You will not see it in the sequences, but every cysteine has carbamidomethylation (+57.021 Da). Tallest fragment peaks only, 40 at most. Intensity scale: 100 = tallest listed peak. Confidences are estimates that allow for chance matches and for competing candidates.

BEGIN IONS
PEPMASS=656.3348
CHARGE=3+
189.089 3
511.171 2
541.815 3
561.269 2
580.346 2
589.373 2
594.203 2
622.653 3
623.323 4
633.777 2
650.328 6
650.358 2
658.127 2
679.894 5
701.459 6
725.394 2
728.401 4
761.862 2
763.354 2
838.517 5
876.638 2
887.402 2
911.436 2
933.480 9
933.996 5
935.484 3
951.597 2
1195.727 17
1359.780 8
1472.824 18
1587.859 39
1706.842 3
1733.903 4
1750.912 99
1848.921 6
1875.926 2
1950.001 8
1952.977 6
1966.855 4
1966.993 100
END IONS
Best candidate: TDYDNYIMIHLINK(hib)K
Reliability: moderate, 70%
Competing matches: TDYDNYIMIHLINKK(hib), very low, 15%
Localization is not certain.
Neutral mass: 1965.983 Da
Fragment annotation for the first candidate:
  189.089 a2
  541.815 y8++
  622.653 y14+++
  633.777 b10++
  650.328 p-H2O+++
  679.894 y10++
  701.459 y5
  728.401 y11-NH3++
  838.517 y6
  933.480 y14++
  951.597 y7
  1195.727 y9
  1472.824 y11
  1587.859 y12
  1733.903 y13-NH3
  1750.912 y13
  1848.921 y14-NH3
  1966.993 p

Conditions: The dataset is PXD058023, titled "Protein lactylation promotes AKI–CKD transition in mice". Sample origin: Mus musculus. Kidney tissue ground in liquid nitrogen and lysed in 8 M urea with deacetylase inhibitors (NAM, TSA). Proteins reduced with DTT, alkylated with iodoacetamide and digested with trypsin. Lactyl-lysine peptides enriched, analysed by LC-MS/MS on a timsTOF Pro. Conditions of this sample: material: kidney. The proteins underwent trypsin digestion. Spectra were acquired on timsTOF Pro. Fragment peaks have been charge-reduced to 1+ wherever their charge could be determined.